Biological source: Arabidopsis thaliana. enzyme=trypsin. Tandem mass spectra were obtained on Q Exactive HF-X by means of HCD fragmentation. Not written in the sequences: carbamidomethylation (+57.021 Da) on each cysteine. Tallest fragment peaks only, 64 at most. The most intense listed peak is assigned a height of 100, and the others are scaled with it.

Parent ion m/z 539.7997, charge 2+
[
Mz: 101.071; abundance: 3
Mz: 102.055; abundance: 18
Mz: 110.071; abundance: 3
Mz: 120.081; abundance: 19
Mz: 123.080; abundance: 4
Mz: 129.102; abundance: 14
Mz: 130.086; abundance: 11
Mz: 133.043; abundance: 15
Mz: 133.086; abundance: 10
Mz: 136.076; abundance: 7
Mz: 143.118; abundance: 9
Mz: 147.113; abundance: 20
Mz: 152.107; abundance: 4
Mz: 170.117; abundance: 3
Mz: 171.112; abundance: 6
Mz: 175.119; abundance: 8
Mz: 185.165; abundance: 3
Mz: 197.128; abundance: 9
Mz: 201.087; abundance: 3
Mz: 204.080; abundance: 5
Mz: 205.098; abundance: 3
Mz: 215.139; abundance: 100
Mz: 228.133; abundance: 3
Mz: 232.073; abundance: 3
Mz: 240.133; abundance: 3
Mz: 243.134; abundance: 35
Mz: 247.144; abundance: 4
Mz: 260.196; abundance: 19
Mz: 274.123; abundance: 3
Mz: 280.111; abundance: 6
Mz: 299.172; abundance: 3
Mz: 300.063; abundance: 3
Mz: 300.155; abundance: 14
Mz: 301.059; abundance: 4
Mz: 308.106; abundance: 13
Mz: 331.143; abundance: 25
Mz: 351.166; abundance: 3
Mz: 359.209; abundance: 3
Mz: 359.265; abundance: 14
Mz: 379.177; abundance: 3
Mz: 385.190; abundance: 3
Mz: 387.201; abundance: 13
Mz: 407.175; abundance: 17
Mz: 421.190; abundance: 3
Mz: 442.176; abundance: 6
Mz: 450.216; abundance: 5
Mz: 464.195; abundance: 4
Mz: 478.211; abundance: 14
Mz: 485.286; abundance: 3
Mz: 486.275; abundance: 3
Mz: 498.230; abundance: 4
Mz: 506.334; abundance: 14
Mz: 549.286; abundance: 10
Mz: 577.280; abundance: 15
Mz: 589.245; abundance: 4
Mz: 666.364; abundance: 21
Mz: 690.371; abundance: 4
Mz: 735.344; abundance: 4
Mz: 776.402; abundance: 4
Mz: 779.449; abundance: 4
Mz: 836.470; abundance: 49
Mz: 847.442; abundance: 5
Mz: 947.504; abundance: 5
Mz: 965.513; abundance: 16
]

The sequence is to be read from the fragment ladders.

The 2+ precursor ion, m/z 539.7997, has neutral mass 1077.585 Da.

Starting from water plus a proton (19.018), the y series reads from the C-terminus:
y1 147.113: +128.095 = K
y2 260.196: +113.083 = L/I
y3 359.265: +99.069 = V
y4 506.334: +147.069 = F
y5 666.364: +160.030 = C(+57.02)
y6 779.449: +113.085 = L/I
y7 836.470: +57.021 = G
y8 965.513: +129.043 = E
Last y ion to MH+: 113.08 = L/I

b series | from N-terminus | start H+ (1.007):
b2 243.134: +242.127 = a gap that could be E + L/I, or K + N
b3 300.155: +57.021 = G

The assignment is LEGLCFVLK, and calculation gives its mass as 1077.589 Da. These steps cannot tell L from I.

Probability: 99%
Annotation: 147.11 y1 +K | 260.20 y2 +L | 359.27 y3 +V | 506.33 y4 +F | 666.36 y5 +C | 779.45 y6 +L | 836.47 y7 +G | 965.51 y8 +E | 243.13 b2 +LE | 300.16 b3 +G | 129.10 y1-18 | 130.09 y1-17 | 947.50 y8-18 | 215.14 a2 | 143.12 int(GL-28) | 171.11 int(GL) | 247.14 int(FV) | 274.12 int(LC) | 280.11 int(CF-28) | 308.11 int(CF) | 331.14 int(GLC) | 407.18 int(CFV) | 421.19 int(LCF) | 478.21 int(GLCF) | 102.06 imm. E | 120.08 imm. F | 133.04 imm. C(cam)